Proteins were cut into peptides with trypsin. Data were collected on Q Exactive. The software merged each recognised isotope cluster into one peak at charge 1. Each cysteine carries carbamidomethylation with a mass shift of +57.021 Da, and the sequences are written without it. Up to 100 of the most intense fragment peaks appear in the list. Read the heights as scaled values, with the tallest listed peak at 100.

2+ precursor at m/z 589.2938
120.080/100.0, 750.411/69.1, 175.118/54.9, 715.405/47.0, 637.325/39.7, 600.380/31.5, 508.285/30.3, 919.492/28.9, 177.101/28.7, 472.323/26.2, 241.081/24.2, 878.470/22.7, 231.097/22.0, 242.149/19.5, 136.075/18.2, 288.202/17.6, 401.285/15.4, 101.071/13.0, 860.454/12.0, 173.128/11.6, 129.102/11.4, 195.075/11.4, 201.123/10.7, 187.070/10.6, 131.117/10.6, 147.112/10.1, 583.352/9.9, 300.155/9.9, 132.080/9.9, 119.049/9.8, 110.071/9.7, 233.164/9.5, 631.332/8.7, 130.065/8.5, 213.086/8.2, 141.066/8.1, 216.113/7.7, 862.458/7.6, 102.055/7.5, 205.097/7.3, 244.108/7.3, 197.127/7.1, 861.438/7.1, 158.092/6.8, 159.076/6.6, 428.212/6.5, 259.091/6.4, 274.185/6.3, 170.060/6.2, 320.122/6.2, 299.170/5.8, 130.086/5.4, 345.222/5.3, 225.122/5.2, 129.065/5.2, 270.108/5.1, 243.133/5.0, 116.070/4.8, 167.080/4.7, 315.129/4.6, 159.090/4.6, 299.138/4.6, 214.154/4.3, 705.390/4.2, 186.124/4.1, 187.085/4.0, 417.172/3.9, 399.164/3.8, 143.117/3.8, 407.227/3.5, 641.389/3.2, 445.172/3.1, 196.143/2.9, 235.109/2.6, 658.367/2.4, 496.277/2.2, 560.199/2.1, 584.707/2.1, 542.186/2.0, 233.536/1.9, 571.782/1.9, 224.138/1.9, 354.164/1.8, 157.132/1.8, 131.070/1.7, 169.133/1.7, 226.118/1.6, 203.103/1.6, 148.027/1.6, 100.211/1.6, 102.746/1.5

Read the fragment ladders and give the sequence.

Neutral mass 1176.573 Da (precursor m/z 589.2938, 2+).

y ladder, read from the C-terminal end, beginning with water plus a proton (19.018):
y1 175.118: +156.100 = R
y2 288.202: +113.084 = L/I
y3 401.285: +113.083 = L/I
y4 472.323: +71.038 = A
y5 600.380: +128.057 = Q
y6 715.405: +115.025 = D
y8 919.492: +204.087 = a gap, perhaps F + G
Remainder from the last y ion to MH+: 258.09 = a gap consistent with E + E

Result: [258.09 Da][204.087 Da]DQALLR, incomplete where a mass is shown. Any L could be I.

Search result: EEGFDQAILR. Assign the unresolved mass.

258.09 = EE (calculated 258.085)
204.087 = GF (calculated 204.090)
Peptide mass: 1176.578 Da (calculated).

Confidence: 0.99
Assignments: immonium F 120.080, y1 175.118, y6 715.405, y5 600.380, y8 919.492, y4 472.323, b2-18 241.081, a2 231.097, y2 288.202, y3 401.285, immonium Q 101.071, y5-17 583.352, a1 102.055, y1-17 158.092, internal DQAI 428.212, b2 259.091, internal GFD 320.122, internal DQA 315.129, b4-18 445.172, b5-18 560.199